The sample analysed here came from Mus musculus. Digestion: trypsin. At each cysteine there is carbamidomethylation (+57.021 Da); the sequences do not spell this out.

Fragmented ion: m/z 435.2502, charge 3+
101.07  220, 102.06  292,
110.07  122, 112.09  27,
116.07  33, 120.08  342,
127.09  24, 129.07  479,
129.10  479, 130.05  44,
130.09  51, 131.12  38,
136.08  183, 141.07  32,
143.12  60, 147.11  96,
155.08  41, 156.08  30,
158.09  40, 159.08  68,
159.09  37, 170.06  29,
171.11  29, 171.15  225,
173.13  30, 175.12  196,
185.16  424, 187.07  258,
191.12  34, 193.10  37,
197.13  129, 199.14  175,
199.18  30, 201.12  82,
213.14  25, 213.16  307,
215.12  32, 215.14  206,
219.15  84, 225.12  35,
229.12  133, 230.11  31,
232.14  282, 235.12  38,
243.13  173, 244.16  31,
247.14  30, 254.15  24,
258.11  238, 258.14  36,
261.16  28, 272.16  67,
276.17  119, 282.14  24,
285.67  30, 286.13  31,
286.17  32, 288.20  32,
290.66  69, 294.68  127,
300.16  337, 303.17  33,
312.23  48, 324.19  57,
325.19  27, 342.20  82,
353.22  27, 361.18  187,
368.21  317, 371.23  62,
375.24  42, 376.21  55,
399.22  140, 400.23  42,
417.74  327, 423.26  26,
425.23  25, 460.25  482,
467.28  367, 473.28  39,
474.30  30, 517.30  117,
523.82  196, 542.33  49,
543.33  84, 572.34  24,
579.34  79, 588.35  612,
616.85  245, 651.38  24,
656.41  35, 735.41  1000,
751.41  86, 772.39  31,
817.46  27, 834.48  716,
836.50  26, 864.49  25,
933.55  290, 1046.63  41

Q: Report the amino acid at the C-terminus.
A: Arginine, symbol R.

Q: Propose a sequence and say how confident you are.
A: AGEIVVFKVEGR
Estimated confidence: 99%

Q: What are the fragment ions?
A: y6 (735.41), y7 (834.48), y5 (588.35), y4 (460.25), b2 (129.07), int. IV-CO (185.16), y8++ (467.28), imm(F) (120.08), int. GEI (300.16), y7++ (417.74), y6++ (368.21), int. IV (213.16), imm(E) (102.06), y8 (933.55), y2 (232.14), int. GE (187.07), y11++ (616.85), b3 (258.11), int. VV-CO (171.15), a2 (101.07), int. EI-CO (215.14), y9++ (523.82), y1 (175.12), y3 (361.18), int. VV (199.14), int. EI (243.13), int. GEIV (399.22), int. VE (229.12), y5++ (294.68), int. FK (276.17), int. VF-CO (219.15), int. VE-CO (201.12), int. EIV (342.20), y10-H2O++ (579.34), int. GE-CO (159.08), int. EIV-H2O (324.19), int. IVV (312.23), int. VFK (375.24), y9 (1046.63), y1-NH3 (158.09), int. EI-H2O (225.12), y2-NH3 (215.12), y5-NH3++ (286.17), a3 (230.11), y5-H2O++ (285.67), int. VVFK (474.30), int. VF (247.14), imm(R-NH3) (112.09), y7-NH3 (817.46), int. GEI-H2O (282.14)